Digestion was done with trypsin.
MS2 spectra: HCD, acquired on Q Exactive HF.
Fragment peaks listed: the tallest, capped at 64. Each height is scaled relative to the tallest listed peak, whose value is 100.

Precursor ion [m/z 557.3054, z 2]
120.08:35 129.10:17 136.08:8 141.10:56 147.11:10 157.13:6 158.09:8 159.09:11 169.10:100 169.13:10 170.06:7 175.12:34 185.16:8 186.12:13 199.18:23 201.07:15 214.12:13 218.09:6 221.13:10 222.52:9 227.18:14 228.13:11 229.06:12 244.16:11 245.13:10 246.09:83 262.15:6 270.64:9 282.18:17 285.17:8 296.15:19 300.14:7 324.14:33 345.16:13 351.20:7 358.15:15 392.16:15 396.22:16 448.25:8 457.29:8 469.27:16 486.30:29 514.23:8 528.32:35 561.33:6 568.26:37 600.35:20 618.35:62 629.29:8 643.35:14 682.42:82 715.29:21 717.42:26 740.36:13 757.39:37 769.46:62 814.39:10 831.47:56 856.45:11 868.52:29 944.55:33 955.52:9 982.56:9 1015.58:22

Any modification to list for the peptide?
No.

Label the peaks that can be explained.
  175.12 y(1) +R
  486.30 y(4) +PTL
  682.42 y(6) +PV
  769.46 y(7) +S
  868.52 y(8) +V
  982.56 y(9) +N
  246.09 b(2) +MN
  345.16 b(3) +V
  158.09 y(1)-17
  469.27 y(4)-17
  229.06 b(2)-17
  218.09 a(2)

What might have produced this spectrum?
MNVSPVPTLR
Confidence: 99%

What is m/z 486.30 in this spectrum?
Peak at m/z 486.30, assigned y(4): the last 4 residues (PTLR), charge 1+.

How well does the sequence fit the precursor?
The calculated m/z is 557.3079, so the error is -4.5 ppm.

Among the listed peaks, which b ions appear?
b2 and b3.